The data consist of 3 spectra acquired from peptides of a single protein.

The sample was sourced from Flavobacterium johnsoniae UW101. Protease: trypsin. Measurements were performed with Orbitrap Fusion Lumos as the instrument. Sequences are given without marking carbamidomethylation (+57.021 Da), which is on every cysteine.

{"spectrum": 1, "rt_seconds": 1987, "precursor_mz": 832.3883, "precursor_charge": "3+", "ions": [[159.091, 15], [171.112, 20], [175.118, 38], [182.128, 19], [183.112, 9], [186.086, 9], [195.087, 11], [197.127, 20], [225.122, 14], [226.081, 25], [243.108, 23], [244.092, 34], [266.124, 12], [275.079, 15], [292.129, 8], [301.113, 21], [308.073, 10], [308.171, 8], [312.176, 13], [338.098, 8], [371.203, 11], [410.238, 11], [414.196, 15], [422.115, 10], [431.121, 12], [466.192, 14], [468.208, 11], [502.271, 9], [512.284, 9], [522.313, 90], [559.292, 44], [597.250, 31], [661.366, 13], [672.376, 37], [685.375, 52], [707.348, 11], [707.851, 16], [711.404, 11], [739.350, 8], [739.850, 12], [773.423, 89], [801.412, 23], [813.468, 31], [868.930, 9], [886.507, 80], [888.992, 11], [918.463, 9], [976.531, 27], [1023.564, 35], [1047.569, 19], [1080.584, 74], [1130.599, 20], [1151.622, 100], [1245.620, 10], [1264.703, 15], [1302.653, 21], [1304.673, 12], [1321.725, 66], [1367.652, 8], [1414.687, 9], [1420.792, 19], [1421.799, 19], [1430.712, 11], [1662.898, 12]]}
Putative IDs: {"[Gln->pyro-Glu]-QLENEYAGIQGDM[Oxidation]AYKYPIHR": 0.99}
Fragment ions: 175.118 [y1]; 197.127 [a2]; 225.122 [b2]; 292.129 [int. YAG]; 301.113 [int. QGD]; 312.176 [y2]; 414.196 [int. IQGD]; 468.208 [b4]; 522.313 [y4]; 597.250 [b5]; 685.375 [y5]; 739.350 [y12-NH3(2+)]; 739.850 [y12-NH3(2+)+i]; 813.468 [y6]; 976.531 [y7]; 1047.569 [y8]; 1130.599 [y9-CH4SO]; 1302.653 [y11-CH4SO]; 1430.712 [y12-CH4SO]

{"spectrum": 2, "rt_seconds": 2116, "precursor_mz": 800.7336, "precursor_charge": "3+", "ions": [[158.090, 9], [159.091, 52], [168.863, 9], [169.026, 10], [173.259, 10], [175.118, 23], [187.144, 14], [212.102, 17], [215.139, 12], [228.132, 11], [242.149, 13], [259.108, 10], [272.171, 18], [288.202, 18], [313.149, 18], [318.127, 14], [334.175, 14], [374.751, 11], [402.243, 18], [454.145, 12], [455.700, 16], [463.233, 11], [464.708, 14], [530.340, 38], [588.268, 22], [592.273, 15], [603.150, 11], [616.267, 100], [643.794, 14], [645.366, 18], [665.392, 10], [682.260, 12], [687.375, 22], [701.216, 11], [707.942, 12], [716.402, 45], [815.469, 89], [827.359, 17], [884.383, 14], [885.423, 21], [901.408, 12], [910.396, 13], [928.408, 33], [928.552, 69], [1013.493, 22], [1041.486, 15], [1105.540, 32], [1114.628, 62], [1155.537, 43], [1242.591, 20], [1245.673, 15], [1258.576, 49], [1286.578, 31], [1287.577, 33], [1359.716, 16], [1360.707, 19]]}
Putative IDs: {"RDESQPNTLNMWIVADNLRK": 0.99}
Fragment ions: 159.091 [W immonium]; 187.144 [int. TL-CO]; 212.102 [int. PN]; 215.139 [int. TL]; 228.132 [int. LN]; 313.149 [int. SQP]; 318.127 [int. MW]; 455.700 [b8-H2O(2+)]; 464.708 [b8(2+)]; 530.340 [y4]; 588.268 [a5]; 616.267 [b5]; 643.794 [b11(2+)]; 645.366 [y5]; 716.402 [y6]; 815.469 [y7]; 827.359 [b7]; 910.396 [b8-H2O]; 928.408 [b8]; 928.552 [y8]; 1013.493 [a9]; 1041.486 [b9]; 1114.628 [y9]; 1155.537 [b10]; 1245.673 [y10]; 1258.576 [a11]; 1286.578 [b11]; 1287.577 [b11+i]; 1359.716 [y11]

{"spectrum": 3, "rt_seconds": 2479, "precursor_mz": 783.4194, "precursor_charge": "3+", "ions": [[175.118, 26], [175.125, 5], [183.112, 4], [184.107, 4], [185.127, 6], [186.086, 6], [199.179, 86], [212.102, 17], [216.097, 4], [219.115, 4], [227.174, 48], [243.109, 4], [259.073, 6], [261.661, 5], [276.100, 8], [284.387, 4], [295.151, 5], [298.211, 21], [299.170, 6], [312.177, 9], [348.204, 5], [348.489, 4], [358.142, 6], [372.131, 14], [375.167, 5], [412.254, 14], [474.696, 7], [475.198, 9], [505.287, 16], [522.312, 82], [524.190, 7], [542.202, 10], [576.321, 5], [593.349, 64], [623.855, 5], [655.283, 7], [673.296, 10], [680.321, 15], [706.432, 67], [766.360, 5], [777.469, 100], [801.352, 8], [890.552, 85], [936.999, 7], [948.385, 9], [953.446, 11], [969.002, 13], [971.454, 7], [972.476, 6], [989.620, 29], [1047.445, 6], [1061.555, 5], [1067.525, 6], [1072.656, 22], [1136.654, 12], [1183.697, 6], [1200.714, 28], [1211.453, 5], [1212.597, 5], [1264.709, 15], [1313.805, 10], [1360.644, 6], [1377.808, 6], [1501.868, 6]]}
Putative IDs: {"IIANPNCSTIQM[Oxidation]VLALAPLHR": 0.99}
Fragment ions: 175.118 [y1]; 184.107 [int. NP-CO]; 185.127 [int. IA]; 186.086 [int. AN]; 199.179 [a2]; 212.102 [int. NP]; 227.174 [b2]; 261.661 [y4(2+)]; 276.100 [int. QM[Oxidation]]; 295.151 [y2-NH3]; 298.211 [b3]; 299.170 [int. IAN]; 312.177 [y2]; 348.204 [int. PLH]; 372.131 [int. PNC]; 375.167 [int. QM[Oxidation]V]; 412.254 [b4]; 505.287 [y4-NH3]; 522.312 [y4]; 576.321 [y5-NH3]; 593.349 [y5]; 673.296 [int. PNCSTI]; 706.432 [y6]; 777.469 [y7]; 890.552 [y8]; 936.999 [y17-CH4SO(2+)]; 953.446 [b9-H2O]; 969.002 [y17(2+)]; 971.454 [b9]; 989.620 [y9]; 1072.656 [y10-CH4SO]; 1136.654 [y10]; 1200.714 [y11-CH4SO]; 1212.597 [b11]; 1264.709 [y11]; 1313.805 [y12-CH4SO]; 1377.808 [y12]; 1501.868 [y14-CH4SO]

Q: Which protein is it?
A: Aspartate-semialdehyde dehydrogenase (asd, A5FKA9).

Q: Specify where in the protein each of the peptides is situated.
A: IIANPNCSTIQMVLALAPLHR (120-140), QLENEYAGIQGDMAYKYPIHR (165-185), RDESQPNTLNMWIVADNLRK (291-310).

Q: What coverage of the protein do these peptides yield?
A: Coverage by residue: 62 of 329 (19%).